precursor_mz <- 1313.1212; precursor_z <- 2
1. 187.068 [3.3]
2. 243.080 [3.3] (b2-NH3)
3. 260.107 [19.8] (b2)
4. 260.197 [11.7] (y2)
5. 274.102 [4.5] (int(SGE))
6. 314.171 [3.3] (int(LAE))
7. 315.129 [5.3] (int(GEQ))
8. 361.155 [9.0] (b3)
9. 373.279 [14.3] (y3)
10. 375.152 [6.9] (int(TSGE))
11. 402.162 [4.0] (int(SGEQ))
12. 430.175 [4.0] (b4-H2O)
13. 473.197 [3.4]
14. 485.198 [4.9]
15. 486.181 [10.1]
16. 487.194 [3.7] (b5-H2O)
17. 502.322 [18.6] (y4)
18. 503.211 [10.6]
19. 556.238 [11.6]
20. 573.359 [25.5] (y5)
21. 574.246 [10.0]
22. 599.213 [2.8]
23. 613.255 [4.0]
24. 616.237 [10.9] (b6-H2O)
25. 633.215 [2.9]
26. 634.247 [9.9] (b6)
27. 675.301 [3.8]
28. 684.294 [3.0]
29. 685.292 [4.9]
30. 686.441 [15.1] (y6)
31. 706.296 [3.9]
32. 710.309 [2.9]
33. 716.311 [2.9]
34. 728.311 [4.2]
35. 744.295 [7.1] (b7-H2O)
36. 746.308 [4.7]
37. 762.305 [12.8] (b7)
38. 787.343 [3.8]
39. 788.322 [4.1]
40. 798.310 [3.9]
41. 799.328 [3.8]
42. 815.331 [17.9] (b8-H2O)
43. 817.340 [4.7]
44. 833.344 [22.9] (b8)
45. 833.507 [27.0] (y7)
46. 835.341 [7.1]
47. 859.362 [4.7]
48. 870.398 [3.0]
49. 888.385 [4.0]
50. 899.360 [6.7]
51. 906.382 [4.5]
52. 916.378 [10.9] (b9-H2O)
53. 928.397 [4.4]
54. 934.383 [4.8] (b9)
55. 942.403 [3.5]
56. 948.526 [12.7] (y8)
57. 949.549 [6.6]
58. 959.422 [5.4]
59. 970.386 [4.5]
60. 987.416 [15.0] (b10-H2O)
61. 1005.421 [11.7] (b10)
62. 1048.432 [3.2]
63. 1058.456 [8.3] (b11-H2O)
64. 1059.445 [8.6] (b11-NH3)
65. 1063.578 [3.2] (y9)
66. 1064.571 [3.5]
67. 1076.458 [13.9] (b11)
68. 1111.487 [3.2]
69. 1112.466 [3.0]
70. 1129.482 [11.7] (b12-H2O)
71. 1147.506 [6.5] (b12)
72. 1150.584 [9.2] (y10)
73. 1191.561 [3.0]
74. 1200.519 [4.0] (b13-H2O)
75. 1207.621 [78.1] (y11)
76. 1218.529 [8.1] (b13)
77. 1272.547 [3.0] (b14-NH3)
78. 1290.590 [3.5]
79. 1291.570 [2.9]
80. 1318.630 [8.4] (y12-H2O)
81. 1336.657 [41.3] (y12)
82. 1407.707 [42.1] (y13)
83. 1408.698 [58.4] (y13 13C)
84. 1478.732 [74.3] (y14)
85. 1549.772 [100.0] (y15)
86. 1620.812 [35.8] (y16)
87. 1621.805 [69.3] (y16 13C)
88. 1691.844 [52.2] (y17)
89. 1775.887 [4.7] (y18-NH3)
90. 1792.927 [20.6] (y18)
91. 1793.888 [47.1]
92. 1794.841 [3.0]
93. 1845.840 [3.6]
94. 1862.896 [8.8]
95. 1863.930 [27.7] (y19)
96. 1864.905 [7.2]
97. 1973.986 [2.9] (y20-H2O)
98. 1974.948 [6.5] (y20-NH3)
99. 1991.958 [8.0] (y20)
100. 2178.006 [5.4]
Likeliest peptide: MQTSGEQATAAAAAEGSDDFLAELLK
Estimated confidence: 99%
Elemental formula: C110H177N29O43S
Backbone bonds with an ion: 21 of 25
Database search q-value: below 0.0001
Protein: PEX19 protein (SMACR_05585, A0A8S8ZGQ8)
Position in protein: 177-202
Taxon: Sordaria macrospora
Neutral mass: 2624.228 Da

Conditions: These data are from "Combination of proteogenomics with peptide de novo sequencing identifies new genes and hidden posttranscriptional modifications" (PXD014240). Sample origin: Sordaria macrospora. Sample details: strain: R19027 (wild type); genotype: wild type; genome: PRJNA391581; material: mycelium; time: 7 days; medium: BMM liquid medium; method: trypsin digestion, pH 8. Proteins were proteolysed with trypsin.